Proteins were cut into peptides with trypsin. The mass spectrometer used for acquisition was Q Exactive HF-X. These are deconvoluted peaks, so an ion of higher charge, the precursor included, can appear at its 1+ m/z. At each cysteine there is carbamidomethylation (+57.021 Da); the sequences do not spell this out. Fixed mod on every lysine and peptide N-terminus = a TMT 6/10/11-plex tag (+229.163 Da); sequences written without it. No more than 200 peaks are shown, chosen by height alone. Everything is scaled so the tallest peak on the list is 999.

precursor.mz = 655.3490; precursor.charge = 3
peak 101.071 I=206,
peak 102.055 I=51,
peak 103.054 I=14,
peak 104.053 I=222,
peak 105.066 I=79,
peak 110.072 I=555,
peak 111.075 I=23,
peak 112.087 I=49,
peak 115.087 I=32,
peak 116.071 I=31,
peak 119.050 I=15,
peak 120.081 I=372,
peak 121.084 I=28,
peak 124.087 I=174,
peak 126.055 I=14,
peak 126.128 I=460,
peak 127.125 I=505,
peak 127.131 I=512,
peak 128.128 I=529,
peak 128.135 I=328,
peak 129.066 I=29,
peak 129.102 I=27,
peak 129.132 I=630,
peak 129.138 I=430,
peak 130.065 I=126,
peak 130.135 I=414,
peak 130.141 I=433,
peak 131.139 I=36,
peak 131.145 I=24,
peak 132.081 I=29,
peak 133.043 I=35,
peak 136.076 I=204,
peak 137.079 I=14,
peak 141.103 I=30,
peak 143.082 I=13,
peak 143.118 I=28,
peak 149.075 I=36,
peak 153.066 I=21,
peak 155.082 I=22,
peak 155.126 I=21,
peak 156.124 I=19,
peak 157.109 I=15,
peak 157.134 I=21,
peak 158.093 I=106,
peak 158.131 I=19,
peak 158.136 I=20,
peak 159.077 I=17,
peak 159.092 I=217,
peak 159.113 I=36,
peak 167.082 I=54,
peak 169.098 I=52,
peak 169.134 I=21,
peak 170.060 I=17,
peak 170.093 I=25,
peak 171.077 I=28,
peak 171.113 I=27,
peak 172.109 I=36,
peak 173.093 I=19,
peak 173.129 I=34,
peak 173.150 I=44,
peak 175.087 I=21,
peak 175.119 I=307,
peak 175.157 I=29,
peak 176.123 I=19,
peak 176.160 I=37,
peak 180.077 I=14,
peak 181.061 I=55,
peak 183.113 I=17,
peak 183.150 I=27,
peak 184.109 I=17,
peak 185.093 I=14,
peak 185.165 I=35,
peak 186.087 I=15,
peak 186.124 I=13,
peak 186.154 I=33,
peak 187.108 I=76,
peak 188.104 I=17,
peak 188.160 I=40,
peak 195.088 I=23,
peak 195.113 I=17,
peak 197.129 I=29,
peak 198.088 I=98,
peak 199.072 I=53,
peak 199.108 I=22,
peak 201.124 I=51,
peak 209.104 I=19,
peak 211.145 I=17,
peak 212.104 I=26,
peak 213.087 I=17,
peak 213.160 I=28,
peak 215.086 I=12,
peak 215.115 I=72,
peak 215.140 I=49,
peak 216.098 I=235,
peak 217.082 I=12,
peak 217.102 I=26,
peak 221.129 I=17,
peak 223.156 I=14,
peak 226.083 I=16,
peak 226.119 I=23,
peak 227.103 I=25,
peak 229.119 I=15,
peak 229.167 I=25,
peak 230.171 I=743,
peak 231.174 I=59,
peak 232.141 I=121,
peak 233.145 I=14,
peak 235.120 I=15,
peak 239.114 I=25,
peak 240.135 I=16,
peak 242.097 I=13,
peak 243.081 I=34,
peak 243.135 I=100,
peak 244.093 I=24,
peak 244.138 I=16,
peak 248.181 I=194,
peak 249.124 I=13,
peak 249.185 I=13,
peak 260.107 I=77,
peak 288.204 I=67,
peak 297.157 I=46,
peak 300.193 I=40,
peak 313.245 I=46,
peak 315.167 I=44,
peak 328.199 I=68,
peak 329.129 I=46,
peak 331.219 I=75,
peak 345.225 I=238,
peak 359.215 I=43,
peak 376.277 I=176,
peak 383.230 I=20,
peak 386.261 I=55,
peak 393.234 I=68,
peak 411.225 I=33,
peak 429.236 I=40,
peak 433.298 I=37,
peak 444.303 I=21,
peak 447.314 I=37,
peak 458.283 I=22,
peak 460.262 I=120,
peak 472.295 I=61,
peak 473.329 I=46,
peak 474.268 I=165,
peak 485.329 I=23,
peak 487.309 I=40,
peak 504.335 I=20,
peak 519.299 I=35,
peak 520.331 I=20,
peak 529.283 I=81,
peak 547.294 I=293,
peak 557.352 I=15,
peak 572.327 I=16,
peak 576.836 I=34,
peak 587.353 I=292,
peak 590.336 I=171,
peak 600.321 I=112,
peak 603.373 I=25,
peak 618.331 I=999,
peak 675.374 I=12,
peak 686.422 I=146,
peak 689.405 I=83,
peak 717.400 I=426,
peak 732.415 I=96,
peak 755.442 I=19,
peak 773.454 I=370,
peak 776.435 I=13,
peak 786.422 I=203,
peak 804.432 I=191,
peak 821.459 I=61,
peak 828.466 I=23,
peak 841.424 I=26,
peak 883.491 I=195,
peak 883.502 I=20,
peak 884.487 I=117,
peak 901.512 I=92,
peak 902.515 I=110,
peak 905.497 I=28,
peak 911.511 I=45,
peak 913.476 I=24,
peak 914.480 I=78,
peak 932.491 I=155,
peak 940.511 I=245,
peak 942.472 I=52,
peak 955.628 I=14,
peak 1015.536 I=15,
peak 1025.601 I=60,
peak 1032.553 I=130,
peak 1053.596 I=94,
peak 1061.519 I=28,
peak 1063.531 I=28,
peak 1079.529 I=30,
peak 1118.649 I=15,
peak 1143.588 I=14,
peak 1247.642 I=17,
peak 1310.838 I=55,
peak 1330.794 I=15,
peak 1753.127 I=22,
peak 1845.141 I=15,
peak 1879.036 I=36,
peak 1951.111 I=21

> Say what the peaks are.
175.119 y1
232.141 y2
345.225 y3
474.268 y4
587.353 y5
686.422 y6
773.454 y7
901.512 y8
1032.553 y9
1247.642 y11
331.219 b1
460.262 b2
547.294 b3
618.331 b4
717.400 b5
804.432 b6
932.491 b7
1063.531 b8
157.109 y1-H2O
158.093 y1-NH3
215.115 y2-NH3
328.199 y3-NH3
755.442 y7-H2O
883.502 y8-H2O
1015.536 y9-NH3
1143.588 y10-NH3
529.283 b3-H2O
600.321 b4-H2O
786.422 b6-H2O
914.480 b7-H2O
519.299 a3
590.336 a4
689.405 a5
776.435 a6
143.118 int(AV-CO)
159.077 int(SA)
159.113 int(VS-CO)
169.098 int(VS-H2O)
171.113 int(AV)
185.165 int(VI-CO)
187.108 int(VS)
188.104 int(SQ-CO)
198.088 int(SQ-H2O)
199.072 int(ES-H2O)
213.160 int(VI)
215.140 int(IE-CO)
216.098 int(SQ)
217.082 int(ES)
243.135 int(IE)
260.107 int(QM)
297.157 int(VSQ-H2O)
300.193 int(SVI)
315.167 int(VSQ)
429.236 int(SVIE)
101.071 imm. Q
102.055 imm. E
104.053 imm. M
112.087 imm. R-NH3
230.171 intact tag
126.128 reporter ion
127.125 reporter ion
127.131 reporter ion
128.128 reporter ion
128.135 reporter ion
129.132 reporter ion
129.138 reporter ion
130.135 reporter ion
130.141 reporter ion
131.139 reporter ion
131.145 reporter ion
176.123 y1 iso1
217.102 int(SQ) iso1
231.174 intact tag iso1
233.145 y2 iso1
244.138 int(IE) iso1

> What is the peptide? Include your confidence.
TESAVSQMQSVIELGR (0.99)

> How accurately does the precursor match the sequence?
The error is +0.2 ppm, given a calculated m/z of 655.3489.

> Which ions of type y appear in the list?
y1, y2, y3, y4, y5, y6, y7, y8, y9 and y11.

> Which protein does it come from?
Isoleucine--tRNA ligase, cytoplasmic (IARS1, P41252), residues 818 to 833.

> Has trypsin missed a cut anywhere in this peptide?
None.